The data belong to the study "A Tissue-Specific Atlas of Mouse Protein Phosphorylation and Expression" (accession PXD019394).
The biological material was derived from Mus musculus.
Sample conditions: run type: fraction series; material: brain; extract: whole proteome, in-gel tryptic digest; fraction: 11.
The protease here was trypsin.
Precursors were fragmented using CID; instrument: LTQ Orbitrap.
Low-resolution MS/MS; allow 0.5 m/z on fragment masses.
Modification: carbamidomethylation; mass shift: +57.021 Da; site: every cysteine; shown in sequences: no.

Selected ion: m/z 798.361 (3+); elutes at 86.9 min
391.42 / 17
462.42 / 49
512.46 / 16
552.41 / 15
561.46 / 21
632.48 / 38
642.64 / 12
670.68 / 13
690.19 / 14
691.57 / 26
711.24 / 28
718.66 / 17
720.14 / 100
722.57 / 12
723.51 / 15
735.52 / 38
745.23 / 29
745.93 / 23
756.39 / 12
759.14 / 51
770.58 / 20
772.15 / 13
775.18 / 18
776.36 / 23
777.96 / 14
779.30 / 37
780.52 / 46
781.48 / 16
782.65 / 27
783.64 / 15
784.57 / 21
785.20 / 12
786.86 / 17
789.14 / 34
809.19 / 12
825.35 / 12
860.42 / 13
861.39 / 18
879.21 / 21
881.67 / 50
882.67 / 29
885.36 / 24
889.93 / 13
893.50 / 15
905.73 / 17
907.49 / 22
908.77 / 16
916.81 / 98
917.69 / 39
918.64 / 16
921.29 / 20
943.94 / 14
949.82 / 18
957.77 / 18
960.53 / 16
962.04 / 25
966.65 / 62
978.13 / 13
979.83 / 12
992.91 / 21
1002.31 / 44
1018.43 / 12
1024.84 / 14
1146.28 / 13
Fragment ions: 391.42 is y3 | 462.42 is y4 | 561.46 is y5 | 632.48 is y6 | 642.64 is y11++ | 759.14 is b13++ | 881.67 is b15++ | 916.81 is b16++ | 966.65 is b17++ | 1002.31 is b18++
Proposed sequence: IDMYADGTQDLM(ox)M(ox)MIAVAPFK, tentative, 50%; or IDM(ox)YADGTQDLMM(ox)MIAVAPFK, speculative, 15%; or IDM(ox)YADGTQDLM(ox)MMIAVAPFK, speculative, 10%; or IDMYADGTQDLM(ox)MM(ox)IAVAPFK, speculative, 5%
Neutral mass: 2392.061 Da